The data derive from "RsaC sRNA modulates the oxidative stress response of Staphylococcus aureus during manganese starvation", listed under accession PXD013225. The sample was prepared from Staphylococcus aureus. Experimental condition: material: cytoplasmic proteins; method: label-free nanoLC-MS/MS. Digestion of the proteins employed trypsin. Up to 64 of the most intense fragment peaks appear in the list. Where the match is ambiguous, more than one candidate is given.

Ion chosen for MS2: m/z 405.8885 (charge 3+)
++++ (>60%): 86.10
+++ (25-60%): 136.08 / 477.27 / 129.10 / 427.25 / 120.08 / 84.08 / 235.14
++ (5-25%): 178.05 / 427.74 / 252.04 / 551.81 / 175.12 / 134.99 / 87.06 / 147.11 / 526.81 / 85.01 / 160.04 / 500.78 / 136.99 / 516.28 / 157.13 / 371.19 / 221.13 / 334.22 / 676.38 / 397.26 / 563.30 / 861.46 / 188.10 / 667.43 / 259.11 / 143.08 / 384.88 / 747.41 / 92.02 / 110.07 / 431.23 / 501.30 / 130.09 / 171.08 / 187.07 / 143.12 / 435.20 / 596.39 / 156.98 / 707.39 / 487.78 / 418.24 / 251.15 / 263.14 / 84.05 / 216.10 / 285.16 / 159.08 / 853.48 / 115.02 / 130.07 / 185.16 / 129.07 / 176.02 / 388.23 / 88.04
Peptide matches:
1. NTFGEAAKHLK (99%)
PTMs: none
Formula: C54H86N16O16
Calculated mass: 1214.6408 Da
Precursor error: +2.4 ppm
Stretches of unproven order: N1-T2, G4-E5, A7-K8, H9-L10
Peak annotations: 147.11 [y1] | 397.26 [y3] | 596.39 [y5] | 667.43 [y6] | 334.22 [y6^2] | 853.48 [y8] | 427.25 [y8^2] | 500.78 [y9^2] | 216.10 [b2] | 129.10 [y1-18] | 130.09 [y1-17] | 418.24 [y8-18^2] | 87.06 [a1] | 188.10 [a2] | 84.05 [E-18 immonium] | 84.08 [K-17 immonium] | 86.10 [L/I immonium] | 110.07 [H immonium] | 120.08 [F immonium]
Looks chimeric with: IAGLNAIKMER, 3+, precursor 405.90. Ions: 175.12 [y1] | 435.20 [y3] | 563.30 [y4] | 676.38 [y5] | 747.41 [y6] | 861.46 [y7]